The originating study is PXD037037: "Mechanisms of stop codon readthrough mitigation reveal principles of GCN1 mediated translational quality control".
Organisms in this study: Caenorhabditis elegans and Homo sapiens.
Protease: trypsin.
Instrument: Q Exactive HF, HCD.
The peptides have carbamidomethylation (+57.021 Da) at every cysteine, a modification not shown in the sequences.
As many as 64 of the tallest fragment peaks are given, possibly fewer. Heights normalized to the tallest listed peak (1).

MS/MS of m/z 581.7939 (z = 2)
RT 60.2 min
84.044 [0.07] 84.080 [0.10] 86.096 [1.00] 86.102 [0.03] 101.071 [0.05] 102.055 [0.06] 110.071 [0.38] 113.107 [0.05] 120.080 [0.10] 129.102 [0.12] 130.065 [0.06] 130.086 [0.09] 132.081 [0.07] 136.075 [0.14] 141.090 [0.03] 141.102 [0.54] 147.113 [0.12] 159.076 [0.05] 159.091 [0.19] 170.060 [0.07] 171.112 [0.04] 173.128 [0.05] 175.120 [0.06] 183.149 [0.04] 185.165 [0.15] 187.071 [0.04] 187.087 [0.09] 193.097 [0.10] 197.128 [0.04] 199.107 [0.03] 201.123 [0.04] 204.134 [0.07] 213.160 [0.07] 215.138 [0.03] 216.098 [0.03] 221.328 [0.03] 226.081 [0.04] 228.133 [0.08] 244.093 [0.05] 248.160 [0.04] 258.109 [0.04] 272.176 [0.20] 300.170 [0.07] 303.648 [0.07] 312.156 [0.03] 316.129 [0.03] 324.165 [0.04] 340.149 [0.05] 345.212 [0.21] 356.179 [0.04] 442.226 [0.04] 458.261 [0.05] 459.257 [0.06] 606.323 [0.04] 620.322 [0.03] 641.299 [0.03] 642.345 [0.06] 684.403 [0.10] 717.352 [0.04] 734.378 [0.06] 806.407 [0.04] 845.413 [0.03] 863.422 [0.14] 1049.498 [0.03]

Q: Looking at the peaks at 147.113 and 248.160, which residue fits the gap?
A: Subtraction gives 101.047, which matches the residue mass of threonine (T) (101.048).

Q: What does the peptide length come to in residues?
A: Length: 9 residues.

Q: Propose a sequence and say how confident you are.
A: IWEQFNPTK (strong)

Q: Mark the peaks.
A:
| m/z | ion |
|---|---|
| 84.044 | imm. E-H2O |
| 84.080 | imm. K-NH3 |
| 86.096 | imm. L/I |
| 101.071 | imm. Q |
| 102.055 | imm. E |
| 120.080 | imm. F |
| 129.102 | y1-H2O |
| 130.086 | y1-NH3 |
| 147.113 | y1 |
| 159.091 | imm. W |
| 171.112 | int PT-CO |
| 199.107 | int PT |
| 248.160 | y2 |
| 258.109 | int EQ |
| 272.176 | a2 |
| 300.170 | b2 |
| 316.129 | int WE |
| 345.212 | y3 |
| 442.226 | y4-NH3 |
| 459.257 | y4 |
| 606.323 | y5 |
| 717.352 | y6-NH3 |
| 734.378 | y6 |
| 845.413 | y7-H2O |
| 863.422 | y7 |
| 1049.498 | y8 |

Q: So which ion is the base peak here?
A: At m/z 86.096 the ion is imm. L/I, which denotes the immonium ion of leucine or isoleucine.